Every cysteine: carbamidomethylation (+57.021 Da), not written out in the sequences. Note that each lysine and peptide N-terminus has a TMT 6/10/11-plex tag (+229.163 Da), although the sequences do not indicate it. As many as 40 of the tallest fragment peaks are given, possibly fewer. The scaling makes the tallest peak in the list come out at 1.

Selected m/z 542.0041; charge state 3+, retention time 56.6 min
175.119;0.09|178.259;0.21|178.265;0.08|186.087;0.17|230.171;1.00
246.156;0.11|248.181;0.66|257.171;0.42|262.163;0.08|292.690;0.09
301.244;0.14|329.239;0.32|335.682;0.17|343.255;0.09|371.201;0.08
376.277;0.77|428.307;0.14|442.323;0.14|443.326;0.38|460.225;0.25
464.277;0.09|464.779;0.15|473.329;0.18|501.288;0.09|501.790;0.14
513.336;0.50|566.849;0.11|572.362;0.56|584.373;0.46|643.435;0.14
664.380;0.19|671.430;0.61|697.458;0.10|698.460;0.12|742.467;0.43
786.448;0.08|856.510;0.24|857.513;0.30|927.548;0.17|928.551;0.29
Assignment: VVSGVANALAHK (prob. 99%)
Elemental formula: C67[13C]8H128N18[15N]2O19
Monoisotopic mass: 1622.9874 Da
Mass error: +1.9 ppm
Bonds covered: 10 of 11
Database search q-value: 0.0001
Source protein: Hemoglobin subunit beta-1 (LOC100764904, G3IF93)
Measured neutral mass: 1622.990 Da
Fragment annotation:
175.119;0.09 = none|178.259;0.21 = none|178.265;0.08 = none|186.087;0.17 = int(AN)|230.171;1.00 = cleaved tag
246.156;0.11 = none|248.181;0.66 = none|257.171;0.42 = y2²⁺|262.163;0.08 = none|292.690;0.09 = y3²⁺
301.244;0.14 = a1|329.239;0.32 = b1|335.682;0.17 = none|343.255;0.09 = none|371.201;0.08 = none
376.277;0.77 = y1|428.307;0.14 = b2|442.323;0.14 = none|443.326;0.38 = none|460.225;0.25 = none
464.277;0.09 = none|464.779;0.15 = none|473.329;0.18 = none|501.288;0.09 = none|501.790;0.14 = none
513.336;0.50 = y2|566.849;0.11 = none|572.362;0.56 = b4|584.373;0.46 = y3|643.435;0.14 = a5
664.380;0.19 = none|671.430;0.61 = b5|697.458;0.10 = y4|698.460;0.12 = none|742.467;0.43 = b6
786.448;0.08 = none|856.510;0.24 = b7|857.513;0.30 = none|927.548;0.17 = b8|928.551;0.29 = none

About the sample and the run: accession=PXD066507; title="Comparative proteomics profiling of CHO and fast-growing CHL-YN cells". In terms of species, the sample is from Cricetulus griseus. Sample conditions: tmt channels: CHO-K1-IgG cells, CHL-YN-IgG cells, lung tissue (triplicates); fraction: 24. For digestion, trypsin was used. MS instrument: Orbitrap Fusion Lumos | fragmentation: HCD.